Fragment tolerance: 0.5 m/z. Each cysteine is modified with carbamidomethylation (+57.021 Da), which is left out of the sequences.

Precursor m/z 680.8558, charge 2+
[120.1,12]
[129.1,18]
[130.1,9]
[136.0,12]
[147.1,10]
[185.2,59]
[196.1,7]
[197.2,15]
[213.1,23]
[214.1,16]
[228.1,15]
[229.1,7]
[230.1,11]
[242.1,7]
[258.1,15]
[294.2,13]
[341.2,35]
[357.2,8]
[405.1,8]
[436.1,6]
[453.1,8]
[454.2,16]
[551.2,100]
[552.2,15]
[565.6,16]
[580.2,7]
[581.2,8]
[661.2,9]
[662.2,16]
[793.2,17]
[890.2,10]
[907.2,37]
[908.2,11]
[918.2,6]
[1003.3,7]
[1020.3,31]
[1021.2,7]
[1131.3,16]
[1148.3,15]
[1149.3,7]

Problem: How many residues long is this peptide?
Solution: The peptide has 11 residues.

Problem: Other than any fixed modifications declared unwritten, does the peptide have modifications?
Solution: No.

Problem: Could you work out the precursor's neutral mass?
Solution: Take the m/z, subtract 1.00728, multiply what remains by 2, and you get 1359.697 Da.

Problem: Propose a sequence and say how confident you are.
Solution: LVQINNQPCFK (prob. 0.99)

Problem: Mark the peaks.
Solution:
147.1 y1
294.2 y2
551.2 y4
793.2 y6
907.2 y7
1020.3 y8
1148.3 y9
213.1 b2
341.2 b3
129.1 y1-H2O
661.2 y5-H2O
662.2 y5-NH3
1003.3 y8-NH3
1131.3 y9-NH3
196.1 b2-NH3
185.2 a2
454.2 y3 or b4
120.1 imm(F)
552.2 y4 13C
908.2 y7 13C
1021.2 y8 13C
1149.3 y9 13C